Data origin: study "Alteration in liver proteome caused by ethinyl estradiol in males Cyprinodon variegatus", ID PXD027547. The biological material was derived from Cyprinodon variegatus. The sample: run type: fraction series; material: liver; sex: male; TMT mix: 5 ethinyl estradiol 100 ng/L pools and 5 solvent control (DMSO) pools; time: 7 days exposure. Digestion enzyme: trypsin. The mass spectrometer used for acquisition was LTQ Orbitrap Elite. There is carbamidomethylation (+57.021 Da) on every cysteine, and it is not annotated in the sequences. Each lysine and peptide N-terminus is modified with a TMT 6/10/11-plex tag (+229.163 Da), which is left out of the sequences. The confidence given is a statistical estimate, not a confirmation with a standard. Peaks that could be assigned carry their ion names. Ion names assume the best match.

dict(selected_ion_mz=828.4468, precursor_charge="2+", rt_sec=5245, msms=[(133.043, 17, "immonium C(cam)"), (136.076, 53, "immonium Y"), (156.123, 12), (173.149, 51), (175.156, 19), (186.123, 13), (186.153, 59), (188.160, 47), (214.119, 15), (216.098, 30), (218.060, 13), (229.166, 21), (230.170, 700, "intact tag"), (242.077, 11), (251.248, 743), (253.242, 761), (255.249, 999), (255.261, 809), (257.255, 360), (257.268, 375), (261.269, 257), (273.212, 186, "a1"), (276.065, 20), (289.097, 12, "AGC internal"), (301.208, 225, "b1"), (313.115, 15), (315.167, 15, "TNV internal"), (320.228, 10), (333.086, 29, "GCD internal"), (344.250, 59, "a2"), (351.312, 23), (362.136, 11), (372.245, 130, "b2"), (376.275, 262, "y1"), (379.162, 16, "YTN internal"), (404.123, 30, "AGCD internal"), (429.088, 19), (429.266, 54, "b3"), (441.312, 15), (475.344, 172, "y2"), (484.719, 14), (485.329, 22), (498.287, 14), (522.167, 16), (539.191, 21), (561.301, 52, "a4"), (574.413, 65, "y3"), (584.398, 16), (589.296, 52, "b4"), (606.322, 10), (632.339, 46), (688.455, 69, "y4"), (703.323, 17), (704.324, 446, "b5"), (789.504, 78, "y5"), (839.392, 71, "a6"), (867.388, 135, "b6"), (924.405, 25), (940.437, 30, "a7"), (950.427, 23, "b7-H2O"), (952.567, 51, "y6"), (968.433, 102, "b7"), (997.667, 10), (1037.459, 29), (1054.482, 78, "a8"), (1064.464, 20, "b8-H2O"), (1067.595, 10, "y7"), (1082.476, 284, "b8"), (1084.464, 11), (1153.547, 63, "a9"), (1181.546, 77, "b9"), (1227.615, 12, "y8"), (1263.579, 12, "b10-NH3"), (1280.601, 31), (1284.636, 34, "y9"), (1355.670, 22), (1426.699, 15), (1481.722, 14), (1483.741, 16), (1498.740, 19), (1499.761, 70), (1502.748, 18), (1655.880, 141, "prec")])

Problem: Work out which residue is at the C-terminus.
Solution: Lysine, K.

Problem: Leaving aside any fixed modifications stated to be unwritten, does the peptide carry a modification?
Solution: None.

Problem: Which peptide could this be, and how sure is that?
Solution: AAGCDYTNVVK
Conf.: confident

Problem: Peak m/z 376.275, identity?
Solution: m/z 376.275 is y1: the last residue (K), charge 1+.